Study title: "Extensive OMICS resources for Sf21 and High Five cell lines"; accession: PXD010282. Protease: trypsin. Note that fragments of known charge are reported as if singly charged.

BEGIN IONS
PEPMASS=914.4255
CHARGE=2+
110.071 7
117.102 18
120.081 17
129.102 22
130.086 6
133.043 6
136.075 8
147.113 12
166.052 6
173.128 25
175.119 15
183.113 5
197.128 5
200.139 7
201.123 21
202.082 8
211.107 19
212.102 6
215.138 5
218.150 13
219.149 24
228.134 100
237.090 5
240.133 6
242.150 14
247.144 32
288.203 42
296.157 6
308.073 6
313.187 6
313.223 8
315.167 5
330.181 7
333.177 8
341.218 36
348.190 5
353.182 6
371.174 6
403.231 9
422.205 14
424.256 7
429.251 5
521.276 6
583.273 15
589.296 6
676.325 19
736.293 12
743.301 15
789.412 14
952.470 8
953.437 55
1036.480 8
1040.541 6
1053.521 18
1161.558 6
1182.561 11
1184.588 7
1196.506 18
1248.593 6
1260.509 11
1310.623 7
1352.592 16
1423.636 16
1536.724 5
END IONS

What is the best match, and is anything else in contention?
* VQLAGVC[+57.0215]M[+15.9949]PLC[+57.0215]SYDAK (confidence 99%)

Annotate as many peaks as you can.
129.10 is y1-H2O+; 130.09 is y1-NH3+; 133.04 is imm. C(cam); 136.08 is imm. Y; 147.11 is y1+; 200.14 is a2+; 201.12 is y2-NH3+; 211.11 is b2-NH3+; 218.15 is y2+; 228.13 is b2+; 242.15 is internal LAG; 313.19 is internal QLA; 313.22 is a3+; 315.17 is y3-H2O+; 333.18 is y3+; 341.22 is b3+; 371.17 is internal PLC[+57.0215]; 583.27 is y5+; 736.29 is internal PLC[+57.0215]SYD; 743.30 is y6+; 953.44 is y8+; 1036.48 is y9-CH4SO+; 1196.51 is y10-CH4SO+; 1260.51 is y10+; 1352.59 is y12-CH4SO+; 1423.64 is y13-CH4SO+; 1536.72 is y14-CH4SO+

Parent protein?
Ig-like and fibronectin type-III domain-containing protein 1 isoform X1 (LOC118271670, A0A9R0ELV8, Spodoptera frugiperda), residues 648 to 663 (not unique: other genes encoding it, 2).

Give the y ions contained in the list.
y1, y2, y3, y5, y6, y8 and y10.

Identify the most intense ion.
mz=228.134; ion=b2+; description=the first 2 residues (VQ), charge 1+